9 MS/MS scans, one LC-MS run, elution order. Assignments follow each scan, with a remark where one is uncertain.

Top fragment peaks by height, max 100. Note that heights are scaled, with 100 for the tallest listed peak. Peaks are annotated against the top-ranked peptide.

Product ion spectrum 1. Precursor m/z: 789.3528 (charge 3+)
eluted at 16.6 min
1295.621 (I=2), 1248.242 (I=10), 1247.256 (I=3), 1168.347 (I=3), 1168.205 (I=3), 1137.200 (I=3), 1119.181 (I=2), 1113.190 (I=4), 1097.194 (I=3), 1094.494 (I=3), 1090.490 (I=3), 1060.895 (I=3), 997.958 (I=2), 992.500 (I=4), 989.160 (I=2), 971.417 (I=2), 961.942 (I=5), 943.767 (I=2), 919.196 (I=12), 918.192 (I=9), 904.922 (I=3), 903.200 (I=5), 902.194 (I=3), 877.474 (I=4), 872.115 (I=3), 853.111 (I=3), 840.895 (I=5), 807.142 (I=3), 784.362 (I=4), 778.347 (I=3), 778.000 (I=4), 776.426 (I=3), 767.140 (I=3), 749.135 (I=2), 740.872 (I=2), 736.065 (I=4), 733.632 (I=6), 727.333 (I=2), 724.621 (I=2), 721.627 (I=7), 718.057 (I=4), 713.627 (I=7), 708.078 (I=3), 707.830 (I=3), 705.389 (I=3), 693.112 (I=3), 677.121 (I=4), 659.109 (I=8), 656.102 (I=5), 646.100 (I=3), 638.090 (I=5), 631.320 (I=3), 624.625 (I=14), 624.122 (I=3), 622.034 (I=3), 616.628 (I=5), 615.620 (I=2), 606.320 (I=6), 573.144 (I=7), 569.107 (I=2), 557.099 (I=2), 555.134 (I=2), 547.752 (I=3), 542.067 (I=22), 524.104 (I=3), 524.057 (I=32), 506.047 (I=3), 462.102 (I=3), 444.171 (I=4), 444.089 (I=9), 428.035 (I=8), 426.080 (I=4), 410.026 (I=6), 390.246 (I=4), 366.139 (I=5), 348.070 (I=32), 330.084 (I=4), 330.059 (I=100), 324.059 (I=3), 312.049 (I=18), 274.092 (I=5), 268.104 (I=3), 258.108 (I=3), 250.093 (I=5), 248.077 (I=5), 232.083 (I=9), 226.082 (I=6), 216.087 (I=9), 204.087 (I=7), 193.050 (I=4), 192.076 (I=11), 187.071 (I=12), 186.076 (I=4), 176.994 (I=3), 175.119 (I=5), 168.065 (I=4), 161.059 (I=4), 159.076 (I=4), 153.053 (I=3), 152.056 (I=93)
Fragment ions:
159.076: a2
175.119: y1
187.071: b2
258.108: b3
390.246: y3
444.171: b5
606.320: y5
705.389: y6
727.333: y21+++
776.426: y7
840.895: y16++
877.474: y8
904.922: y17++
961.942: y18++
992.500: y9
1090.490: y21++
Leading candidate: GEADANQNNGTSSQDTAVTDSKR - highly likely, 90%

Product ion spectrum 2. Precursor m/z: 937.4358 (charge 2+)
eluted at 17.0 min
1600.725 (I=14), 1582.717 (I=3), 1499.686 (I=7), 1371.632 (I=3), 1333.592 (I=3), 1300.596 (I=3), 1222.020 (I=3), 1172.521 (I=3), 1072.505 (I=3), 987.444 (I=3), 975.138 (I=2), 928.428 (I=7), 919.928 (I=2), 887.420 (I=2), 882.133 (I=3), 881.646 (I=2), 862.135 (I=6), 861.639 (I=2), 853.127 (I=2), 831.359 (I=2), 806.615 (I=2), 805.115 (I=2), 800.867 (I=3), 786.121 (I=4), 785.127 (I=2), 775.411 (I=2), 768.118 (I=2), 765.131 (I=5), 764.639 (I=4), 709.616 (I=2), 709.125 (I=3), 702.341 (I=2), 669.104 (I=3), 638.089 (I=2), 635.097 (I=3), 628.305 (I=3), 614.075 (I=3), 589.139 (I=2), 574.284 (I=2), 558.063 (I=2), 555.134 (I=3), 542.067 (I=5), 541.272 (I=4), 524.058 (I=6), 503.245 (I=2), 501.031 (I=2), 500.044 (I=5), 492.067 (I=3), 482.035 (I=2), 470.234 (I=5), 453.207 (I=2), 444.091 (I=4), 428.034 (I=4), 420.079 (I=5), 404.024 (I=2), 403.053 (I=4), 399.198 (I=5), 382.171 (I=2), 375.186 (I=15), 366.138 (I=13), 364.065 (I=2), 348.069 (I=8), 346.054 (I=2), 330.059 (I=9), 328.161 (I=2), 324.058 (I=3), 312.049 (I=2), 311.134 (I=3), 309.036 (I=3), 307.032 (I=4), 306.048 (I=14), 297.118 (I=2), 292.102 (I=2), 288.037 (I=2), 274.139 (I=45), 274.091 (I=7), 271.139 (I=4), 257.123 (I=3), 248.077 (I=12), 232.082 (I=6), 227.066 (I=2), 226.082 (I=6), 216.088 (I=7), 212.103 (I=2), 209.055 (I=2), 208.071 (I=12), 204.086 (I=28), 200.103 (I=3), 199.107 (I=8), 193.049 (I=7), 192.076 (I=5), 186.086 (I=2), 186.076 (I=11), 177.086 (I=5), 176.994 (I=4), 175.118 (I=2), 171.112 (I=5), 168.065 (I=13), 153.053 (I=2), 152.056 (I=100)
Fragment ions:
177.086: y2
271.139: b3
274.139: y3
328.161: internal AQQ
375.186: y4
382.171: b4-NH3
399.198: b4
453.207: b5-NH3
470.234: b5
503.245: y5
541.272: b6
574.284: y6
628.305: b7
702.341: y7
887.420: y9
928.428: parent-H2O++
987.444: b11
1072.505: y11
1172.521: b13
1300.596: b14
1333.592: y14
1371.632: b15
1499.686: b16
1582.717: b17-H2O
1600.725: b17
Leading candidate: AAQQAASSSGQGQQAQTPTG - almost certain, 99%

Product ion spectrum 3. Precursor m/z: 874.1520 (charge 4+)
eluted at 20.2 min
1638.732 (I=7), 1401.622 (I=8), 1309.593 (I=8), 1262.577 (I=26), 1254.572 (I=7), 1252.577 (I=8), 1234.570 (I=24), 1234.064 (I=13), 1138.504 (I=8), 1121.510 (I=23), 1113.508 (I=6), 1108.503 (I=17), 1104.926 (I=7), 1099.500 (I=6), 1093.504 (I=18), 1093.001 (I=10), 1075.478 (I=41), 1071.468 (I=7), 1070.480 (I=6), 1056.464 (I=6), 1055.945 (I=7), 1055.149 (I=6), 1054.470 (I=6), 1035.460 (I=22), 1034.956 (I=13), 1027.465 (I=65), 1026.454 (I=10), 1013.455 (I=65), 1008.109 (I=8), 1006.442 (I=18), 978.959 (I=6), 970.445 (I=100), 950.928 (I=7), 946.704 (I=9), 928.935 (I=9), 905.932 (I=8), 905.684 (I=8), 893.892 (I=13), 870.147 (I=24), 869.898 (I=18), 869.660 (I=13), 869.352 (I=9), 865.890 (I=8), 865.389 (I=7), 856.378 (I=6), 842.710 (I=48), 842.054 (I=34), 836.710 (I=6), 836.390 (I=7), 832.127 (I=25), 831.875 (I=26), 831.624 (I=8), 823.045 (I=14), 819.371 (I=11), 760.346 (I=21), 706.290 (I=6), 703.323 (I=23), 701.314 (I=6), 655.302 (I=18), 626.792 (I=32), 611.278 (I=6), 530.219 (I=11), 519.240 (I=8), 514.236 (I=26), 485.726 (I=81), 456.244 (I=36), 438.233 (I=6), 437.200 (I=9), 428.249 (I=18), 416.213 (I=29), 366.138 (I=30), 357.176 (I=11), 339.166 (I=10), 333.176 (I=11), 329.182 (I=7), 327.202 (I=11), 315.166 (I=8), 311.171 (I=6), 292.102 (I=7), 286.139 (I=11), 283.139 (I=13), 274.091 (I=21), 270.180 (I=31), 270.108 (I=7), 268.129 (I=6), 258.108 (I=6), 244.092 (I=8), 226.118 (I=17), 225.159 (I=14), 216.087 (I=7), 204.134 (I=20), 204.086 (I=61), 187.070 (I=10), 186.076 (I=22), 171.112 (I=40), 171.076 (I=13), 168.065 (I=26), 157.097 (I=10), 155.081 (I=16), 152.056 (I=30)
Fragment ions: none
Leading candidate: none found

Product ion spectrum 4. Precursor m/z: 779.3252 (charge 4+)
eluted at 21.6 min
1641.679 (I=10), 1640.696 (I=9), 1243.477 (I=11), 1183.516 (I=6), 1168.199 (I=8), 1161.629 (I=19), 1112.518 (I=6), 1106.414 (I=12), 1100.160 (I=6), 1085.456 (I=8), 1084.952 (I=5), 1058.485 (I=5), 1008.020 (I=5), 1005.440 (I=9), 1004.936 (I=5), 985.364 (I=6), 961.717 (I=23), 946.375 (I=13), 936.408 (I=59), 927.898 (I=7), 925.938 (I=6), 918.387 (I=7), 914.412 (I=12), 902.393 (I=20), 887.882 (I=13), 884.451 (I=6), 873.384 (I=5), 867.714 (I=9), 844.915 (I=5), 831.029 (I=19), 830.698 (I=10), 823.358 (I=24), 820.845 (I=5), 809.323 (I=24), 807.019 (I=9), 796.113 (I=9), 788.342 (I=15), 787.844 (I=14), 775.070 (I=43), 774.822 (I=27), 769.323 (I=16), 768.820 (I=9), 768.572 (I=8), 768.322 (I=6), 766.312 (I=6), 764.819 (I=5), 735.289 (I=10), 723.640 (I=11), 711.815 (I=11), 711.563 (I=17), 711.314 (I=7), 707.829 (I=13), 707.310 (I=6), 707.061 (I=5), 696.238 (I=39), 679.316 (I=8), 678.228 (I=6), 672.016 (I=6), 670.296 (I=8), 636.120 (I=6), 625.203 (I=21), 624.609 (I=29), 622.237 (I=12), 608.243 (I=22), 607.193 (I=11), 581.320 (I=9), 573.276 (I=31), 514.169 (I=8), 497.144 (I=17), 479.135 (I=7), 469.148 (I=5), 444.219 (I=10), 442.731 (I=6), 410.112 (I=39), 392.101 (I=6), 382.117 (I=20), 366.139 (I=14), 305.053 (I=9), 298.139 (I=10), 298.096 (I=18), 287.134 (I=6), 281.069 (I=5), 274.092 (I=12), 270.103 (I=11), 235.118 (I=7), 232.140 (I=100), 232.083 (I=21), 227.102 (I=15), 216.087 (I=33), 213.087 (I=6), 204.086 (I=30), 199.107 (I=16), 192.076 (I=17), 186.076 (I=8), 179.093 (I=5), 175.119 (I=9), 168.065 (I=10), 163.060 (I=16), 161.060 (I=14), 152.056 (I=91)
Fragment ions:
175.119: y1
199.107: internal PE-CO
213.087: internal PD
227.102: internal PE
232.140: y2
235.118: internal HP
270.103: internal HC[Carbamidomethyl]-CO
287.134: internal SQA
298.096: internal HC[Carbamidomethyl]
298.139: internal PEA
382.117: a3
392.101: b3-H2O
410.112: b3
444.219: y4
469.148: a4
479.135: b4-H2O
497.144: b4
573.276: y10++
607.193: b5-H2O
622.237: b10++
624.609: y17+++
625.203: b5
670.296: y18+++
678.228: b6-H2O
679.316: y12++
696.238: b6
707.829: y13++
711.314: y25++++
711.563: y25++++ M+1
711.815: y25++++ M+2
723.640: y19+++
735.289: b12++
769.323: y20+++
774.822: parent-H2O++++
775.070: parent-NH3++++
787.844: y14++
788.342: y14++ M+1
807.019: y21+++
809.323: b7
823.358: y15++
830.698: y22+++
831.029: y22+++ M+1
873.384: y23+++
887.882: y16++
902.393: y24+++
918.387: a8
927.898: y17-NH3++
936.408: y17++
946.375: b8
961.717: b25+++
985.364: b17++
1004.936: y18++
1005.440: y18++ M+1
1084.952: y19++
1085.456: y19++ M+1
1106.414: b9
1243.477: b10
Leading candidate: C[Pyro-carbamidomethyl]EHSQALHC[Carbamidomethyl]HPEAC[Carbamidomethyl]GPDATC[Carbamidomethyl]VNRPDGR - more likely than not, 70%

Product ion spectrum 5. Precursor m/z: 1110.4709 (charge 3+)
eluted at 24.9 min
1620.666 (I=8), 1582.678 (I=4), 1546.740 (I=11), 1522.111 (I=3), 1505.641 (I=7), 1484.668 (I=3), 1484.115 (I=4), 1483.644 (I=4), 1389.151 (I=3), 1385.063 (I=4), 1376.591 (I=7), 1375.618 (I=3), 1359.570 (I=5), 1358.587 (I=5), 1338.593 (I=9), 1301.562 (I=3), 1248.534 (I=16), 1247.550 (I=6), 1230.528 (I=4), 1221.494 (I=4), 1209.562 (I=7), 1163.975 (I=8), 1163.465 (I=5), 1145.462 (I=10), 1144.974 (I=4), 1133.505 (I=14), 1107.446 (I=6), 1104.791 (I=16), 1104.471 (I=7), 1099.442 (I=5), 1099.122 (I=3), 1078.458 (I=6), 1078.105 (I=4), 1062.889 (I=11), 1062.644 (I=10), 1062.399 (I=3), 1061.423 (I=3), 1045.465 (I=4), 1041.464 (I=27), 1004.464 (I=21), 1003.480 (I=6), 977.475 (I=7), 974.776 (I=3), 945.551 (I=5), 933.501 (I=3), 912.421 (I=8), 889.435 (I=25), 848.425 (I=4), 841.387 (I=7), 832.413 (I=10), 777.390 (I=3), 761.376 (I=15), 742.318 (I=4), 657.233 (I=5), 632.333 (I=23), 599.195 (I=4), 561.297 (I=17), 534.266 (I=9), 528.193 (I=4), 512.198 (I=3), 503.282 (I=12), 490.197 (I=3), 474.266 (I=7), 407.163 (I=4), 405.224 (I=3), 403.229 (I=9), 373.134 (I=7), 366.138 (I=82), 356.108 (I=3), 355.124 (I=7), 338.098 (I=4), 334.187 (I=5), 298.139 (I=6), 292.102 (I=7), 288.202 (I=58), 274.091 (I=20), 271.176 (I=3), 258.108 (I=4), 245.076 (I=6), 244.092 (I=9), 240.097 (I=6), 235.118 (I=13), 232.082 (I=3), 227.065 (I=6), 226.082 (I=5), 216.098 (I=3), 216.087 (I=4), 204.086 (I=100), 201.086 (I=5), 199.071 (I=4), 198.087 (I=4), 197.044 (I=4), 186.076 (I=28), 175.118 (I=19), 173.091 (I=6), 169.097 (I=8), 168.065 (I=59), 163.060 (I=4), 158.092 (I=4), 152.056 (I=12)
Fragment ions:
158.092: y1-NH3
173.091: b2
175.118: y1
240.097: internal GAE-H2O
244.092: internal N[Deamidated]GA
258.108: internal GAE
271.176: y2-NH3
288.202: y2
298.139: internal AEP
334.187: internal PHV
355.124: internal ENE-H2O
373.134: internal ENE
403.229: y3
405.224: internal PHVA
407.163: b4
474.266: y4
490.197: b5-H2O
534.266: internal PHVAE
561.297: y5
632.333: y6
742.318: b7
761.376: y7
777.390: b8-CH4SO
832.413: y8
841.387: b8
848.425: b9-CH4SO
889.435: y9
912.421: b9
1004.464: y10
1041.464: b10
1104.471: parent-H2O+++
1104.791: parent-NH3+++
1133.505: y11
1144.974: y21++
1163.465: b21++
1163.975: b21++ M+1
1209.562: b12
1230.528: y12-H2O
1248.534: y12
1338.593: b13
1358.587: y13-H2O
1359.570: y13-NH3
1376.591: y13
1385.063: b26++
1505.641: y14
1620.666: y15
Leading candidate: TAM[Oxidation]STPHVAEPAENEQDEQDEN[Deamidated]GAEASADLR - almost certain, 99%

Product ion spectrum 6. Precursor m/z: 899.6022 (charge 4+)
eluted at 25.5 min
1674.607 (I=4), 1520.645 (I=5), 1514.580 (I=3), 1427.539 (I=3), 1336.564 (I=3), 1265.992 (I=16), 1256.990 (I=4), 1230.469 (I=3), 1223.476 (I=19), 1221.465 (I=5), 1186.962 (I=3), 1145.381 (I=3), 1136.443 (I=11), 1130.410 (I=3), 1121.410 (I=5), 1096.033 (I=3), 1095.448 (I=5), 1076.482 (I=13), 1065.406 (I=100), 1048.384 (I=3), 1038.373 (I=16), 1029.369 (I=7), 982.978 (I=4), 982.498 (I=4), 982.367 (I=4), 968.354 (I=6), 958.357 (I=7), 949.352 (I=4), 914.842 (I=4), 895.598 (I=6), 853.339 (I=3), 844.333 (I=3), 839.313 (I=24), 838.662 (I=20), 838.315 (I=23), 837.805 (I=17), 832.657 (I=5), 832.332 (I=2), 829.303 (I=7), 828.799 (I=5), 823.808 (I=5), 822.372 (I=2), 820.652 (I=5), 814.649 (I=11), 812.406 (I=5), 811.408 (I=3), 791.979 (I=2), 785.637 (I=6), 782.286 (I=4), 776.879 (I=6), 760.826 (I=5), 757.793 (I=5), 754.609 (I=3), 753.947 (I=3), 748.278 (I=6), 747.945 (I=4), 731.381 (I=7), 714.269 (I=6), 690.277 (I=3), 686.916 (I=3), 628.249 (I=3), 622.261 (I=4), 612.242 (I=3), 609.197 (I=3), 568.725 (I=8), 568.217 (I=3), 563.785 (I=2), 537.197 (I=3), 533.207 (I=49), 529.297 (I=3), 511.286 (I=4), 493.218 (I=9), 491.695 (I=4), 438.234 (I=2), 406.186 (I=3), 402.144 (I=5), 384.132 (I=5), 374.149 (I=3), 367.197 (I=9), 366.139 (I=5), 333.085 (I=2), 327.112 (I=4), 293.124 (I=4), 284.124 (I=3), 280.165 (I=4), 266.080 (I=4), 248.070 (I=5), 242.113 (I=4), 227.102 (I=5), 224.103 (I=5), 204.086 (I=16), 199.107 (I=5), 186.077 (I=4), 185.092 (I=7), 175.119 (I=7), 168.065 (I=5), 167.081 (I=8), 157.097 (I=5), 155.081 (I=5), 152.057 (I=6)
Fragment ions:
155.081: internal PG
157.097: internal PS-CO
167.081: internal PS-H2O
175.119: y1
185.092: internal PS
199.107: internal PE-CO
224.103: internal PGS-H2O
227.102: internal PE
242.113: internal PGS
248.070: internal SC[Carbamidomethyl]
284.124: internal PEG
333.085: internal C[Carbamidomethyl]GD
402.144: internal SC[Carbamidomethyl]PG
406.186: y3
491.695: b8++
493.218: y4
533.207: y9++
568.725: y10++
612.242: y11++
622.261: y5
628.249: b10++
690.277: b6
714.269: b12++
753.947: b20+++
757.793: b13++
760.826: y14++
782.286: y6
820.652: b22+++
828.799: b14-H2O++
829.303: b14-H2O++ M+1
832.332: y15-NH3++
837.805: b14++
839.313: y7
844.333: b23+++
853.339: b7
914.842: b16++
949.352: b17-H2O++
958.357: b17++
968.354: y8
1029.369: b18-H2O++
1038.373: b18++
1048.384: y9-NH3
1065.406: y9
1121.410: b20-H2O++
1130.410: b20++
1136.443: y10
1186.962: b21++
1221.465: b22-H2O++
1223.476: y11
1230.469: b22++
1256.990: b23-H2O++
1265.992: b23++
1336.564: y12
1427.539: b12
1514.580: b13
1520.645: y14
1674.607: b14
Leading candidate: C[Carbamidomethyl]PAHSHYELC[Carbamidomethyl]GDSC[Carbamidomethyl]PGSC[Carbamidomethyl]PSLSAPEGC[Carbamidomethyl]ESAC[Carbamidomethyl]R - almost certain, 99%

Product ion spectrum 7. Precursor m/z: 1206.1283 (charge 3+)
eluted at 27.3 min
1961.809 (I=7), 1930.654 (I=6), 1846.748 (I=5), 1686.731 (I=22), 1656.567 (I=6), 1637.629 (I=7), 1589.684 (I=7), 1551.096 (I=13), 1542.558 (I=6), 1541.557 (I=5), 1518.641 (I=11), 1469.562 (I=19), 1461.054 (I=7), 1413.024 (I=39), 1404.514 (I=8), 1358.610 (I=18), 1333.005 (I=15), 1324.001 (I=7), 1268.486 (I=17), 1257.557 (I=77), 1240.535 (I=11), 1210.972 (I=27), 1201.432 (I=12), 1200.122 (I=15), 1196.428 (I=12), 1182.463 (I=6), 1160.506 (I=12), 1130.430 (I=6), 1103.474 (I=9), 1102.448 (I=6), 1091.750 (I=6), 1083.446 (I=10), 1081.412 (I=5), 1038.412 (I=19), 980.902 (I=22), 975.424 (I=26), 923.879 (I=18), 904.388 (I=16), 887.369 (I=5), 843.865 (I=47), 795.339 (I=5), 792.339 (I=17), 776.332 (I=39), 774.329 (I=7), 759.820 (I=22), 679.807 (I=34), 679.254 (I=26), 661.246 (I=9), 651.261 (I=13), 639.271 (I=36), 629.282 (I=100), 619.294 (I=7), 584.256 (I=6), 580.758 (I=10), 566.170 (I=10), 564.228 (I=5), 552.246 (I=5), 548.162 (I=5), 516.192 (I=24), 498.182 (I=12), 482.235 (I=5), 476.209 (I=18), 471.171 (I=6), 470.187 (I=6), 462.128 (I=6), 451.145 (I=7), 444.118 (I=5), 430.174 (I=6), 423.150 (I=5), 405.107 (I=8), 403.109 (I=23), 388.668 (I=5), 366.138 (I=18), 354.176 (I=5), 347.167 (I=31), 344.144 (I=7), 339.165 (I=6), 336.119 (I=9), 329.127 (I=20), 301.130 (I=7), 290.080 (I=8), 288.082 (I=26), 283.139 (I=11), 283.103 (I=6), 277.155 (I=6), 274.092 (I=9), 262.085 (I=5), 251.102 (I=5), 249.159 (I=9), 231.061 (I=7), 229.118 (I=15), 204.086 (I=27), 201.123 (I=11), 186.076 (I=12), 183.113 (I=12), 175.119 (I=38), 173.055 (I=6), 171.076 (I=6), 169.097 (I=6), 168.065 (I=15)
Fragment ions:
169.097: internal PA
173.055: internal DG
175.119: y1
201.123: a2
229.118: b2
231.061: internal DD
249.159: internal YL-CO
262.085: internal C[Carbamidomethyl]T
277.155: internal YL
283.139: internal PGQ
288.082: internal DDG
290.080: internal C[Carbamidomethyl]E
301.130: internal HY
329.127: internal C[Carbamidomethyl]PA
336.119: internal GDY
344.144: b3
347.167: y3
354.176: internal PGQA
388.668: y6++
403.109: internal DDGD
405.107: internal C[Carbamidomethyl]ED
430.174: internal HYE
451.145: internal DGDY
462.128: internal C[Carbamidomethyl]EDG
476.209: y4
482.235: internal PGQAQ
498.182: b5-H2O
516.192: b5
552.246: y9++
580.758: y10++
619.294: internal PGQAQH
629.282: y11++
639.271: y5
651.261: a6
661.246: b6-H2O
679.254: b6
679.807: y12++
759.820: y13++
774.329: b7-H2O
776.332: y6
792.339: b7
795.339: y14++
843.865: y15++
887.369: y7-NH3
904.388: y7
923.879: y16++
975.424: y8
980.902: y17++
1038.412: y18++
1081.412: b9
1091.750: y28+++
1102.448: y19++
1103.474: y9
1160.506: y10
1182.463: y20++
1196.428: b10
1200.122: parent-H2O+++
1210.972: y21++
1240.535: y11-NH3
1257.557: y11
1268.486: y22++
1324.001: y23-H2O++
1333.005: y23++
1358.610: y12
1404.514: y24-NH3++
1413.024: y24++
1461.054: y25-NH3++
1469.562: y25++
1518.641: y13
1541.557: b13
1542.558: b13 M+1
1551.096: y26++
1589.684: y14
1656.567: b14
1686.731: y15
1846.748: y16
1930.654: b16
Leading candidate: LDDGDYLC[Carbamidomethyl]EDGC[Carbamidomethyl]QN[Deamidated]NC[Carbamidomethyl]PAC[Carbamidomethyl]TPGQAQHYEGDR - highly likely, 90%; else LDDGDYLC[Carbamidomethyl]EDGC[Carbamidomethyl]QNN[Deamidated]C[Carbamidomethyl]PAC[Carbamidomethyl]TPGQAQHYEGDR - less likely, 10%

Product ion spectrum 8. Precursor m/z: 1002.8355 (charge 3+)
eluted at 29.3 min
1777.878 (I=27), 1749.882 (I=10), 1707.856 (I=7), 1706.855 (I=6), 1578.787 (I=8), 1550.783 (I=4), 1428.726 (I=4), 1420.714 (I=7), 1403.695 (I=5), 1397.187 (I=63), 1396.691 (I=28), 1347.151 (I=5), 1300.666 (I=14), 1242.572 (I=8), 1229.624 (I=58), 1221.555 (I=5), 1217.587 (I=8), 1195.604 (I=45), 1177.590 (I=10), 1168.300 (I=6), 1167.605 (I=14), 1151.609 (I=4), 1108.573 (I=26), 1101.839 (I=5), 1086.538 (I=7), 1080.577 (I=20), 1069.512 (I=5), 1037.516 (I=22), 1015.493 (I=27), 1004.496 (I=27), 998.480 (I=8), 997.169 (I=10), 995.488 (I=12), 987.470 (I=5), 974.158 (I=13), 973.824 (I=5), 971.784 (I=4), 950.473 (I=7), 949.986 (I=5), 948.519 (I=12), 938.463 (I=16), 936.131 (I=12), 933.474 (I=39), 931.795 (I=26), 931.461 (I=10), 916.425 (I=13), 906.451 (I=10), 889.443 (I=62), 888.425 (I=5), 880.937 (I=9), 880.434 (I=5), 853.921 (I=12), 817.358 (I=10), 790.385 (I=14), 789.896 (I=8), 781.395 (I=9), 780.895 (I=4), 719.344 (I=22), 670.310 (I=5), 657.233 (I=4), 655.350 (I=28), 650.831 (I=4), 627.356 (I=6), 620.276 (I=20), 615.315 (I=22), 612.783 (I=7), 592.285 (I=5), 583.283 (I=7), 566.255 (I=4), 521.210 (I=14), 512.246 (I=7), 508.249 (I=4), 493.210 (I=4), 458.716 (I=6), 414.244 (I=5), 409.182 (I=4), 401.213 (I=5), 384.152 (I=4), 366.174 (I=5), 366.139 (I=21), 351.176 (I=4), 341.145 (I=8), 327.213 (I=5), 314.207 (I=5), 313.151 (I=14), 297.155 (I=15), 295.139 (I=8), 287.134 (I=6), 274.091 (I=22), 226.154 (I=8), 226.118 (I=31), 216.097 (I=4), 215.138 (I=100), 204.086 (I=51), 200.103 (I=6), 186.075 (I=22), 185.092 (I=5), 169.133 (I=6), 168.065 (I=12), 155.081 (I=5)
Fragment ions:
155.081: internal GP
185.092: internal PS
200.103: internal AQ
215.138: y2
216.097: internal QS
226.118: internal PQ
287.134: internal QSA
295.139: internal SPQ-H2O
297.155: internal QAP
313.151: internal SPQ
314.207: y3
327.213: b3
341.145: internal PGEG
351.176: internal NHV
384.152: internal PGDN
414.244: b4
512.246: internal PQSAQ
521.210: internal PGDNH
566.255: internal PQAPGD
583.283: internal PQSAQA
615.315: y12++
620.276: internal PGDNHV
627.356: a7
650.831: y13++
655.350: b7
780.895: b17-H2O++
789.896: b17++
853.921: b18++
880.434: b19-H2O++
880.937: b19-NH3++
889.443: b19++
906.451: y18++
933.474: y9
938.463: b10
995.488: b11
997.169: parent-NH3+++
1037.516: b22++
1080.577: a12
1108.573: b12
1167.605: a13
1177.590: b13-H2O
1195.604: b13
1229.624: y12
1300.666: y13
1347.151: b28++
1396.691: b29++
1397.187: b29++ M+1
1403.695: b15-NH3
1420.714: b15
1428.726: y14
1550.783: a17
1578.787: b17
1706.855: b18
1707.856: b18 M+1
1749.882: a19
1777.878: b19
Leading candidate: RVASGPSPGEGISPQSAQAPQAPGDNHVVPV - almost certain, 99%

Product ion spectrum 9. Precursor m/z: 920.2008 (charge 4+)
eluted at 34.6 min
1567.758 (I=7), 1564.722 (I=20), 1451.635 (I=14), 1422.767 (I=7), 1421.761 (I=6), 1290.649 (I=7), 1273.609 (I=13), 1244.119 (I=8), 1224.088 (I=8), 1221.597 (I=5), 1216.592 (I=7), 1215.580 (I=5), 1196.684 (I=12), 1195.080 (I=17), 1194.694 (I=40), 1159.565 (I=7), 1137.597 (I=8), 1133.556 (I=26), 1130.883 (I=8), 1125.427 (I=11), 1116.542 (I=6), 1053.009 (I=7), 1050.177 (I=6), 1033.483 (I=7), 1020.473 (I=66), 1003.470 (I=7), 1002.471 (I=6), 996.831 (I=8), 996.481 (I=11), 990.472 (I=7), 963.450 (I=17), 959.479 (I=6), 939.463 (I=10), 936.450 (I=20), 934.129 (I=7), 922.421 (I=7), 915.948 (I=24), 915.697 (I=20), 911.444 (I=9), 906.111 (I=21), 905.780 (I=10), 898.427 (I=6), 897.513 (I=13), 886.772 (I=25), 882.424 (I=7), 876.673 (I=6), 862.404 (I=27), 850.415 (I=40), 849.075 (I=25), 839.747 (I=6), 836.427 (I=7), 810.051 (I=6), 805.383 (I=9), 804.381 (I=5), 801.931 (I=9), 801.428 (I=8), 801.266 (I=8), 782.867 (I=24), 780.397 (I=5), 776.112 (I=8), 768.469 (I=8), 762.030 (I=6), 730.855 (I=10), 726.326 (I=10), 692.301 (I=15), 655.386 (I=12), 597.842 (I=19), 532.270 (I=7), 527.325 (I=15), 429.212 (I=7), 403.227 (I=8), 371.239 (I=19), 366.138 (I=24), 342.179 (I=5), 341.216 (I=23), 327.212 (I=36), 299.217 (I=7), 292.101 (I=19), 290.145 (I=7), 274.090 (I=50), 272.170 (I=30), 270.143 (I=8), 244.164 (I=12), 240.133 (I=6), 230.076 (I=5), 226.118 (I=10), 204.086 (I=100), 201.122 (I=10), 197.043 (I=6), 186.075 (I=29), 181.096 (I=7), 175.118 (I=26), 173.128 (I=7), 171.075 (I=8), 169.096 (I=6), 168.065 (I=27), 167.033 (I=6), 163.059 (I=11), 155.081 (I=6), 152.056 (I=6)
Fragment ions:
171.075: b2-H3PO4
175.118: y1
240.133: internal PAA
270.143: b3-H3PO4
290.145: y2
342.179: internal PPF
403.227: y3
429.212: internal PPFS
532.270: y4
692.301: y5
730.855: b13++
801.428: b16-H3PO4++
801.931: b16-H3PO4++ M+1
805.383: y6
849.075: b25+++
850.415: b16++
862.404: y7
886.772: b26+++
905.780: b27+++
906.111: b27+++ M+1
915.697: parent-H2O++++
915.948: parent-NH3++++
939.463: b28+++
963.450: y8
1002.471: y9-H2O
1003.470: y9-H2O M+1
1020.473: y9
1133.556: y10
Leading candidate: S[Phospho]TVC[Carbamidomethyl]KPRSPKPAAPAAPPFSSSSGVLGTGLC[Carbamidomethyl]ELDR - about even, 45%; else STVC[Carbamidomethyl]KPRS[Phospho]PKPAAPAAPPFSSSSGVLGTGLC[Carbamidomethyl]ELDR - less likely, 35%; else ST[Phospho]VC[Carbamidomethyl]KPRSPKPAAPAAPPFSSSSGVLGTGLC[Carbamidomethyl]ELDR - less likely, 10%

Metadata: Tissue samples come in paired C and N pieces from nine donors (G2–G10), possibly cancer and adjacent normal tissue. Plasma and RB samples were processed in triplicate with additional pretreatment variants (SMSC, RPR). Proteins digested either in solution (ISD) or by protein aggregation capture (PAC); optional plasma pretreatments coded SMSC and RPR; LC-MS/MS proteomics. For digestion, trypsin was used. Tandem mass spectra were obtained by HCD.